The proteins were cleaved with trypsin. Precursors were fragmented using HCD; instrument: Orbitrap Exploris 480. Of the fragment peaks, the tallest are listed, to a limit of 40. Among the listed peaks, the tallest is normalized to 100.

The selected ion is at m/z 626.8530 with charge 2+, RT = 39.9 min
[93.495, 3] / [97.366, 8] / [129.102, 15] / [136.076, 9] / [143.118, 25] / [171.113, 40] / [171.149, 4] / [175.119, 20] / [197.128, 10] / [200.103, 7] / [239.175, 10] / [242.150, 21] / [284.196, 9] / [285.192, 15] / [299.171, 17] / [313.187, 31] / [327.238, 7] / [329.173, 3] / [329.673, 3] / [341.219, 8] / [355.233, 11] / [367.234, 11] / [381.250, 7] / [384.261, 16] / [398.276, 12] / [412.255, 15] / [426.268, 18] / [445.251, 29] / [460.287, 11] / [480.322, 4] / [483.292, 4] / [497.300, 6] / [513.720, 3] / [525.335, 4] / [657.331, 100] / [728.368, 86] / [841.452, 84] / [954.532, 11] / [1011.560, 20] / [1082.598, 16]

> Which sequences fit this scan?
VAAGLLAPDAAQR
Estimated confidence: almost certain
Alternative assignments: none in contention

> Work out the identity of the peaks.
143.118 → a2
171.113 → b2
175.119 → y1
200.103 → AQ internal
242.150 → b3
284.196 → GLL internal
299.171 → b4
313.187 → AAGL internal
329.173 → y6^2
355.233 → AGLL internal
384.261 → a5
412.255 → b5
445.251 → y4
525.335 → b6
657.331 → y6
728.368 → y7
841.452 → y8
954.532 → y9
1011.560 → y10
1082.598 → y11

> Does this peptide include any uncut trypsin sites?
None present.

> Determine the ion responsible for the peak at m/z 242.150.
m/z 242.150 is assigned as b3, that is, the first 3 residues (VAA), charge 1+.